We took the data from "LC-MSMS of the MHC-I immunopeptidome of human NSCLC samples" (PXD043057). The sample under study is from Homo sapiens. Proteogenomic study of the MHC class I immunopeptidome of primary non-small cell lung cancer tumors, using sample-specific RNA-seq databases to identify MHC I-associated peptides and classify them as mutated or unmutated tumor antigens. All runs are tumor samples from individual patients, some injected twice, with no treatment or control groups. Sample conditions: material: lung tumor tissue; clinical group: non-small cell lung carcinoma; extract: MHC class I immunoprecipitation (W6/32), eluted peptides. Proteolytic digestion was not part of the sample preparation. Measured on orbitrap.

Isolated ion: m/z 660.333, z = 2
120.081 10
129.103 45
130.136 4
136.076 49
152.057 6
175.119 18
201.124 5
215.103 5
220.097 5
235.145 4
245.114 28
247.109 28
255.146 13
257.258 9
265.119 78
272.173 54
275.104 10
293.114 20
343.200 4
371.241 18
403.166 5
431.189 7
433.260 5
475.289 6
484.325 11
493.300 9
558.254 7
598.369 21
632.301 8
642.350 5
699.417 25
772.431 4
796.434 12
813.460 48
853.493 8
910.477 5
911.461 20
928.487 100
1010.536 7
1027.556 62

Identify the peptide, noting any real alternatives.
EYVDNTNLVPR, almost certain

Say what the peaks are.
{"136.076": "imm. Y", "175.119": "y1", "215.103": "int(VD)", "255.146": "y2-NH3", "265.119": "a2", "272.173": "y2", "275.104": "b2-H2O", "293.114": "b2", "371.241": "y3", "484.325": "y4", "598.369": "y5", "699.417": "y6", "796.434": "y7-NH3", "813.460": "y7", "910.477": "y8-H2O", "911.461": "y8-NH3", "928.487": "y8", "1010.536": "y9-NH3", "1027.556": "y9"}